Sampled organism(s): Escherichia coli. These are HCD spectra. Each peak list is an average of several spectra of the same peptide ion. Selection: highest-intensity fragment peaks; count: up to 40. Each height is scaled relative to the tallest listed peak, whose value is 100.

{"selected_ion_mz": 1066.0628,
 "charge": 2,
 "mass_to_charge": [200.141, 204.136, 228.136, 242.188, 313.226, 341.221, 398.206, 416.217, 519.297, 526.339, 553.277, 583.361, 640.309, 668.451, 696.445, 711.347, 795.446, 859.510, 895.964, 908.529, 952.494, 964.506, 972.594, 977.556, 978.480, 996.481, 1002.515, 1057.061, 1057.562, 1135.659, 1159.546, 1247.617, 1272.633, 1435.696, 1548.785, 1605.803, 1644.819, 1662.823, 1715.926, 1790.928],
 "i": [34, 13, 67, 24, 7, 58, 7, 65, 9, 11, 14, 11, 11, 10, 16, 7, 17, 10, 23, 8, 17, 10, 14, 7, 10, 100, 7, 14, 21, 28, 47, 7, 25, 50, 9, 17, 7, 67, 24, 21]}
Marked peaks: a2 at 200.14, y2 at 204.14, b2 at 228.14, int. LK at 242.19, a3 at 313.23, b3 at 341.22, y4-H2O at 398.21, y4 at 416.22, b5 at 526.34, y5 at 553.28, b6 at 583.36, y6 at 640.31, a7 at 668.45, b7 at 696.45, y7 at 711.35, b8 at 859.51, y17^2 at 895.96, b18^2 at 964.51, b9 at 972.59, y10-H2O at 978.48, y10 at 996.48, prec-H2O^2 at 1057.06, prec-NH3^2 at 1057.56, b10 at 1135.66, y11 at 1159.55, y12 at 1272.63, y13 at 1435.70, y14 at 1548.79, y15 at 1605.80, y16-H2O at 1644.82, y16 at 1662.82, b16 at 1715.93, y17 at 1790.93
Interpretation: NLLKGGIYLYPSTASHPDGK, 99%
Chemical formula: C97H151N25O29
Protein match: Fructose-1,6-bisphosphatase class 1 (fbp, P0A993)
Order not shown by the fragments: N1-L2, P11-T13, P17-D18, G19-K20